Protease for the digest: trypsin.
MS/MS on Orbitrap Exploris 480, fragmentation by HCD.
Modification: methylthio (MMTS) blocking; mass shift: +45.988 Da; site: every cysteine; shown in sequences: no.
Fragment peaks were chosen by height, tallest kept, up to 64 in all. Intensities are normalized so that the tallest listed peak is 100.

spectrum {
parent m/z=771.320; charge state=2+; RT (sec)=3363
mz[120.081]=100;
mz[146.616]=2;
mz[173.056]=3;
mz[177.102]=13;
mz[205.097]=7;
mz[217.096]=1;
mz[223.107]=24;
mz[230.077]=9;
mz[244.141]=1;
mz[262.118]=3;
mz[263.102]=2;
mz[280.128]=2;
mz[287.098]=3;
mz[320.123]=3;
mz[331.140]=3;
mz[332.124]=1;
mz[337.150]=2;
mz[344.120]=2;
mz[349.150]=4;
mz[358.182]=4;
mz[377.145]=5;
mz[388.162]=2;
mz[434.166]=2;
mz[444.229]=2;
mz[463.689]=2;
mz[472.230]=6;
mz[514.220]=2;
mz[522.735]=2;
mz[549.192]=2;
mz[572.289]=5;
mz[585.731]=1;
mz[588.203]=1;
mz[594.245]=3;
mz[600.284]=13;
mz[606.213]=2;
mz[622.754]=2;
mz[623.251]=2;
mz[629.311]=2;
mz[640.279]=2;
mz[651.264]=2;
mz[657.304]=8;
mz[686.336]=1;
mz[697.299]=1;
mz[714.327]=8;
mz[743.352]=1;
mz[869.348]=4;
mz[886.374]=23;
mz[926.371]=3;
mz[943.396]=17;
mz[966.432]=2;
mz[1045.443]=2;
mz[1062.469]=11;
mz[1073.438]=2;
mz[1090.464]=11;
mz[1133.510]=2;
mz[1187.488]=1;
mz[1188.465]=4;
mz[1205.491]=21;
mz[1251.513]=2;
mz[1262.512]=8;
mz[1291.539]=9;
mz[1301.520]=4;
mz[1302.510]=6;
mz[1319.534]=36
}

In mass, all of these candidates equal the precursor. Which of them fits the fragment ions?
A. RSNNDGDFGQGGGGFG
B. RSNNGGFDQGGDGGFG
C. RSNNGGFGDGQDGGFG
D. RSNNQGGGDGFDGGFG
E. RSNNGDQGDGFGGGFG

RSNNQGGGDGFDGGFG, candidate D.

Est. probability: 0.99
Labelled peaks: y2 223.11, y3 280.13, y4 337.15, b2 244.14, b3 358.18, b4 472.23, b5 600.28, b6 657.30, b7 714.33, b9 886.37, b10 943.40, b11 1090.46, b12 1205.49, b13 1262.51, b14 1319.53, y2-H2O 205.10, y3-H2O 262.12, y5-H2O 434.17, b6-NH3 640.28, b7-NH3 697.30, b9-NH3 869.35, b10-NH3 926.37, b10-NH3²⁺ 463.69, b11-NH3 1073.44, b12-H2O 1187.49, b12-NH3 1188.47, b12-H2O²⁺ 594.25, b13-H2O²⁺ 622.75, b13-NH3²⁺ 623.25, b14-H2O 1301.52, b14-NH3 1302.51, b14-H2O²⁺ 651.26, a4 444.23, a5 572.29, a6 629.31, a7 686.34, a11 1062.47, a14 1291.54, int GD 173.06, int GGD 230.08, int FD 263.10, int GGGD 287.10, int DGF 320.12, int GDGF 377.15, F immonium 120.08